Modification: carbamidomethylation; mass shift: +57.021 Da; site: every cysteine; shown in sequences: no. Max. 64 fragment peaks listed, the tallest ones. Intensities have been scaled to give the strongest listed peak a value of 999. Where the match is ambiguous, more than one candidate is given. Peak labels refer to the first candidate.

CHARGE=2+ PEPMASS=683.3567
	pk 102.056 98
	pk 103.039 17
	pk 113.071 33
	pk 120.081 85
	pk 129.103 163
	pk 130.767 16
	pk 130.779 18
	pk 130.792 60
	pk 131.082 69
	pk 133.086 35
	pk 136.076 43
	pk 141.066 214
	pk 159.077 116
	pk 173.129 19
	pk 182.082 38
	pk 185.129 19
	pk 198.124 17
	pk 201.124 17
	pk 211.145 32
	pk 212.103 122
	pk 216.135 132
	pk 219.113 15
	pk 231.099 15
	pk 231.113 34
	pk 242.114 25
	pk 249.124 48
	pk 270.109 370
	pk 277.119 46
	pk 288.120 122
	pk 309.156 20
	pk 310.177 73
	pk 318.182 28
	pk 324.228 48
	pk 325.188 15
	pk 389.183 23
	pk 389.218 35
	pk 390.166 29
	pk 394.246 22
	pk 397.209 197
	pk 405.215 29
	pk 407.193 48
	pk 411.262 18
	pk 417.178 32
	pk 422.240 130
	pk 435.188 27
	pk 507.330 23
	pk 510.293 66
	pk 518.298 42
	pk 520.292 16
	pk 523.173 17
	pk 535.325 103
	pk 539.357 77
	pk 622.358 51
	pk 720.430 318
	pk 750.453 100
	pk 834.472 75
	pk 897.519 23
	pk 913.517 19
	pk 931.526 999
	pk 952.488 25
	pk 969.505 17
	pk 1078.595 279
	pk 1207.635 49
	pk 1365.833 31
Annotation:
* 182.082 = y1+ +Y
* 310.177 = y2+ +K
* 397.209 = y3+ +S
* 510.293 = y4+ +I
* 720.430 = y6+ +PL
* 834.472 = y7+ +N
* 931.526 = y8+ +P
* 1078.595 = y9+ +F
* 1207.635 = y10+ +E
* 159.077 = b2+ +GT
* 288.120 = b3+ +E
* 435.188 = b4+ +F
* 969.505 = b9+
* 913.517 = y8-H2O+
* 141.066 = b2-H2O+
* 270.109 = b3-H2O+
* 417.178 = b4-H2O+
* 952.488 = b9-NH3+
* 131.082 = a2+
* 407.193 = a4+
* 173.129 = IS-CO internal
* 198.124 = SK-H2O internal
* 201.124 = IS internal
* 211.145 = PL internal
* 212.103 = PN internal
* 216.135 = SK internal
* 231.099 = TE internal
* 249.124 = EF-CO internal
* 277.119 = EF internal
* 309.156 = PNP internal
* 324.228 = PLI internal
* 325.188 = NPL internal
* 411.262 = PLIS internal
* 422.240 = PNPL internal
* 535.325 = PNPLI internal
* 539.357 = PLISK internal
* 622.358 = PNPLIS internal
* 102.056 = E immonium
* 120.081 = F immonium
* 136.076 = Y immonium
Putative IDs:
#1 GTEFPNPLISKY: 99%
PTMs: none
Molecular formula: C64H96N14O19
Monoisotopic mass: 1364.6976 Da
Share of listed intensity explained: 83%
Bonds covered: 9 of 11
Species: Homo sapiens
Residues the ladder does not order: G1-T2, P7-L8

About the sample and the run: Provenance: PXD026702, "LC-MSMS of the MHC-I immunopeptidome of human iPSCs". Origin (species): Homo sapiens. Experimental condition: strain: Fibro-iPSC; material: cells; treatment: interferon gamma; dose: 40 ng/mL; time: 72 hours; extract: MHC class I immunoprecipitation (W6/32). The peptides under study were measured in the absence of a protease digestion step. Instrument of acquisition: Q Exactive HF.